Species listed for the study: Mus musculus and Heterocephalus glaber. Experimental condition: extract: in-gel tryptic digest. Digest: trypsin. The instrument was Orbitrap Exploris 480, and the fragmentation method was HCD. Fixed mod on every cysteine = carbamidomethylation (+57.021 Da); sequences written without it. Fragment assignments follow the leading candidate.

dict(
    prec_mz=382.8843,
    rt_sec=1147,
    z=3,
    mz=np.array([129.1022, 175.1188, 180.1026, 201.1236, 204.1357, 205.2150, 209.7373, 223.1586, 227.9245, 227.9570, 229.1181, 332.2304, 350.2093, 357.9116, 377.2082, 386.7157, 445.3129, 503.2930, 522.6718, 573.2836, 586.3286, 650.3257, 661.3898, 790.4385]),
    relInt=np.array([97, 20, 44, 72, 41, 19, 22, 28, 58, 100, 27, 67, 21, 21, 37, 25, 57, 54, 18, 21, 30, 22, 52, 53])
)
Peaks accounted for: 204.14 y2 +GK; 332.23 y3 +K; 445.31 y4 +I; 223.16 y4(2+); 661.39 y6 +SE; 790.44 y7 +E; 573.28 b5; 129.10 y1-H2O; 386.72 y7-H2O(2+); 377.21 parent-NH3(3+)
Likeliest peptide: KDLESEIKGK
How sure: near certain
Theoretical neutral mass: 1145.6292 Da
Mass error: +1.6 ppm
Intensity explained: 47%
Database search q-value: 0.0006
Measured neutral mass: 1145.631 Da